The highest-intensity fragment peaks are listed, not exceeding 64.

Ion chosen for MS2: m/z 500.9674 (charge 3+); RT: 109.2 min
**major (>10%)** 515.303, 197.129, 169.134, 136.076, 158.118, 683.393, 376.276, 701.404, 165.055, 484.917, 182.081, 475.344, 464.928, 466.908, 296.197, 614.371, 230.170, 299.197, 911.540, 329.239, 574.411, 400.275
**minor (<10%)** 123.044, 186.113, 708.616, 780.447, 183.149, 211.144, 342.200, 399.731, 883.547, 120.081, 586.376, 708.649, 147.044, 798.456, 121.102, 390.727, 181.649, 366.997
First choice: [TMT6plex]-VADVSPIPVVLY
P(correct): 99%
Mods: a TMT 6/10/11-plex tag on the N-terminus
Theoretical neutral mass: 1499.8802 Da
Precursor error: +0.1 ppm
Share of listed intensity explained: 45%
Cleavages seen: 8 of 11
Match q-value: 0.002
Taxon: Mus musculus
Observed mass: 1499.880 Da
Order not fixed by the main ion series: P8-L11
Ions assigned: 182.08 is y1, 329.24 is b1, 400.28 is b2, 515.30 is b3, 614.37 is b4, 701.40 is b5, 798.46 is b6, 911.54 is b7, 683.39 is b5-H2O, 780.45 is b6-H2O, 586.38 is a4, 883.55 is a7, 296.20 is int(PVV), 136.08 is Imm-Y, 230.17 is cleaved tag

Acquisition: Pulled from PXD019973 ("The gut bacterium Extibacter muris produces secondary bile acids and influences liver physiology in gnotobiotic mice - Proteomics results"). The sample is from Mus musculus. Conditions of this sample: material: liver. Proteins were subjected to digestion with trypsin. These spectra were measured on Q Exactive HF.